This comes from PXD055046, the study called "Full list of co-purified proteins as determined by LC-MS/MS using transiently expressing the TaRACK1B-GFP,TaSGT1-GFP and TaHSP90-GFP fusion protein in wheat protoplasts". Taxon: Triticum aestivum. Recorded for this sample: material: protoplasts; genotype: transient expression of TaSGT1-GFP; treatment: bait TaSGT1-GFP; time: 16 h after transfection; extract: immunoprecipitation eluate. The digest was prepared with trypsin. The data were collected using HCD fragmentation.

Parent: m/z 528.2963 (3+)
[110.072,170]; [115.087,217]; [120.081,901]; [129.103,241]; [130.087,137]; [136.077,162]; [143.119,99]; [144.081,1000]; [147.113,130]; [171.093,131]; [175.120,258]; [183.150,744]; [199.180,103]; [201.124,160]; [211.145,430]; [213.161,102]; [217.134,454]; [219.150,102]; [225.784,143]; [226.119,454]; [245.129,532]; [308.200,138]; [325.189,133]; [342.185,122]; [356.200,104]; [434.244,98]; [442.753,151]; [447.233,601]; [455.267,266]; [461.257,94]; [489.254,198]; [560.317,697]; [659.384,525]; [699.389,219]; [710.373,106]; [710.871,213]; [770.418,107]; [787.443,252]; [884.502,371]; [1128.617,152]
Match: PIPFPFPQVISANR (0.99)
Mods: none | Chemical formula: C76H115N19O18 | Mass error: +0.2 ppm | Matched intensity: 72% | Precursor neutral mass: 1581.867 Da | Residues whose order the peaks leave open: P1-I2, P5-F6, S11-N13
Peak annotations:
175.120 y1
447.233 y4
560.317 y5
659.384 y6
787.443 y7
884.502 y8
442.753 y8++
1128.617 y10
211.145 b2
308.200 b3
455.267 b4
699.389 b6
770.418 y7-NH3
434.244 y8-NH3++
183.150 a2
201.124 internal IS
213.161 internal VI
217.134 internal PF-CO
226.119 internal PQ
245.129 internal PF
325.189 internal PQV
342.185 internal PFP
489.254 internal PFPF
120.081 imm F